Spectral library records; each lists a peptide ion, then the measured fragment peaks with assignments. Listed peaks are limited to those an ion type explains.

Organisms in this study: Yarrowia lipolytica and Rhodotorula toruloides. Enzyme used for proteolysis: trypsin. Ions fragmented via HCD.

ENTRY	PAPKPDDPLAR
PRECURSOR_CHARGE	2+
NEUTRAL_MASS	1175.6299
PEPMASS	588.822
(141.101, 9) [a2]
(169.096, 10) [b2]
(175.117, 8) [y1]
(226.153, 45) [PK internal]
(266.148, 4) [b3]
(297.191, 3) [APK internal]
(392.200, 4) [y7²⁺]
(456.291, 47) [y4]
(504.775, 52) [y9²⁺]
(540.293, 12) [y10²⁺]
(553.261, 11) [PKPDD internal]
(571.311, 14) [y5]
(686.349, 3) [y6]
(721.350, 13) [b7]
(783.397, 100) [y7]
(1008.544, 20) [y9]
Estimated confidence: 99%

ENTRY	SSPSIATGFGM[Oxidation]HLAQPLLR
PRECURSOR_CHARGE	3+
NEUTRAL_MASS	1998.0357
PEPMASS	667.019
(147.076, 6) [a2]
(157.097, 5) [SP-CO internal]
(167.081, 5) [SP-H2O internal]
(175.071, 5) [b2]
(175.119, 3) [y1]
(185.092, 11) [SP internal]
(254.113, 3) [b3-H2O]
(280.165, 8) [PSI-H2O internal]
(298.176, 6) [PSI internal]
(341.146, 4) [b4-H2O]
(359.158, 2) [b4]
(369.213, 4) [PSIA internal]
(454.229, 2) [b5-H2O]
(474.294, 2) [y8²⁺]
(498.341, 11) [y4]
(576.323, 4) [y10²⁺]
(608.998, 100) [y17³⁺]
(626.399, 5) [y5]
(638.008, 3) [y18³⁺]
(646.365, 3) [y12-CH4SO²⁺]
(649.856, 4) [y11²⁺]
(661.020, 4) [prec-H2O³⁺]
(678.366, 20) [y12²⁺]
(696.889, 7) [y13-CH4SO²⁺]
(697.432, 14) [y6]
(728.890, 32) [y13²⁺]
(732.409, 17) [y14-CH4SO²⁺]
(755.405, 5) [y14-H2O²⁺]
(764.409, 67) [y14²⁺]
(788.951, 7) [y15-CH4SO²⁺]
(810.518, 6) [y7]
(811.949, 3) [y15-H2O²⁺]
(820.951, 27) [y15²⁺]
(832.471, 7) [y16-CH4SO²⁺]
(855.458, 4) [y16-H2O²⁺]
(864.465, 33) [y16²⁺]
(880.996, 4) [y17-CH4SO²⁺]
(903.989, 3) [y17-H2O²⁺]
(912.992, 26) [y17²⁺]
(947.577, 5) [y8]
(1087.633, 2) [y10-CH4SO]
(1151.626, 3) [y10]
Estimated confidence: 99%